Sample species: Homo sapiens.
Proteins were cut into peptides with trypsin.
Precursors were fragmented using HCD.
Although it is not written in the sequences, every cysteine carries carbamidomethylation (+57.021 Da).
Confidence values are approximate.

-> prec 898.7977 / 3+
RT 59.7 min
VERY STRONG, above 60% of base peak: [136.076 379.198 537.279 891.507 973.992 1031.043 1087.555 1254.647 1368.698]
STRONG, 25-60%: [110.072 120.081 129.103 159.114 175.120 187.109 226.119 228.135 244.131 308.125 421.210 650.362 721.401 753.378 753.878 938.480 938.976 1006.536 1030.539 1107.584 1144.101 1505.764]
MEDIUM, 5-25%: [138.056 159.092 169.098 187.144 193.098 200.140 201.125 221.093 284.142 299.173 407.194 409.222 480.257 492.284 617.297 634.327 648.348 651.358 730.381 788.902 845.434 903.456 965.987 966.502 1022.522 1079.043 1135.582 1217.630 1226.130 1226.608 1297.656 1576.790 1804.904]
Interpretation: VSGYLNLAADLAHNFTDGLAIGASFR selected as M+1 - 90%
PTMs: none | Share of listed intensity explained: 89% | Bond coverage: 23 of 25 | From protein: Zinc transporter SLC39A7 (SLC39A7, Q92504) | Position in protein: 317-342 | Neutral mass: 2693.371 Da (M+1 peak)
Explained peaks:
- y_1, 175.12
- y_3, 409.22
- y_4, 480.26
- y_5, 537.28
- y_6, 650.36
- y_7, 721.40
- y_9, 891.51
- y_10, 1006.54
- y_11, 1107.58
- y_12, 1254.65
- y_13, 1368.70
- y_14, 1505.76
- y_14(2+), 753.38
- y_15, 1576.79
- y_15(2+), 788.90
- y_16(2+), 845.43
- y_17, 1804.90
- y_18(2+), 938.48
- y_19(2+), 973.99
- y_20(2+), 1030.54
- y_21(2+), 1087.56
- y_22(2+), 1144.10
- y_25(2+), 1297.66
- b_2, 187.11
- b_3, 244.13
- b_4, 407.19
- b_6, 634.33
- b_20(2+), 1022.52
- b_21(2+), 1079.04
- y_22-NH3(2+), 1135.58
- b_2-H2O, 169.10
- b_3-H2O, 226.12
- b_6-NH3, 617.30
- b_7-NH3, 730.38
- a_2, 159.11
- a_4, 379.20
- int. GY-CO, 193.10
- int. LN-CO, 200.14
- int. GY, 221.09
- int. LN, 228.14
- int. NLA, 299.17
- int. SGY, 308.13
- int. SGYL, 421.21
- immonium H, 110.07
- immonium F, 120.08
- immonium Y, 136.08
- y_14(2+) isotope, 753.88
- y_18(2+) isotope, 938.98
- y_20(2+) isotope, 1031.04